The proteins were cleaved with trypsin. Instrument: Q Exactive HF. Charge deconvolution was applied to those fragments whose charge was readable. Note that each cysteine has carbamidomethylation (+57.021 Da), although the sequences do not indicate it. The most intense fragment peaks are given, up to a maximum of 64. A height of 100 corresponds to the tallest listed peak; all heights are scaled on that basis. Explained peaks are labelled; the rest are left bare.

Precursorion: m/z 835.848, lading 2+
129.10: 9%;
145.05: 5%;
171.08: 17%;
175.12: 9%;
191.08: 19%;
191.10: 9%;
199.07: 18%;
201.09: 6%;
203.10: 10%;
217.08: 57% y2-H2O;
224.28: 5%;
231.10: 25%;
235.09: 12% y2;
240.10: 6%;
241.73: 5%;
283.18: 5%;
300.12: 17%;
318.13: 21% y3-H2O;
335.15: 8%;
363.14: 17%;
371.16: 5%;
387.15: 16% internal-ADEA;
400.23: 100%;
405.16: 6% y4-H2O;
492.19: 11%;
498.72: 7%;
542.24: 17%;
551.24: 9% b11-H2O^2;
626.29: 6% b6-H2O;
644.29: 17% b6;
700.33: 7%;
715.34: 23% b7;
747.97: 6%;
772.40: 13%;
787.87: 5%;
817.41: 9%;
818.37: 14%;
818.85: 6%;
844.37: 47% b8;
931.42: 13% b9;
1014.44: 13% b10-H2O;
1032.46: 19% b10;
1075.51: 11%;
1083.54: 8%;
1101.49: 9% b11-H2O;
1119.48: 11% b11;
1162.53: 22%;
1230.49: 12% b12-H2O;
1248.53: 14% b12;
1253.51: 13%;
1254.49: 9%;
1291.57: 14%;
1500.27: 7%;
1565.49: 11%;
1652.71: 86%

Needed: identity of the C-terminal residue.
S, serine.

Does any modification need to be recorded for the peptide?
The answer is no.

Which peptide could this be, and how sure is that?
KADEAEAESTSESTES
Confidence: 99%

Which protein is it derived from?
Small ribosomal subunit protein bS16 (rpsP, A0ABY3YXC1), residues 131 to 146.

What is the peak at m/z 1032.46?
Peak m/z 1032.46 -> b10: the first 10 residues (KADEAEAEST), charge 1+.

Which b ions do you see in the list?
b6, b7, b8, b9, b10, b11 and b12.

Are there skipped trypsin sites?
1 skipped, after K1.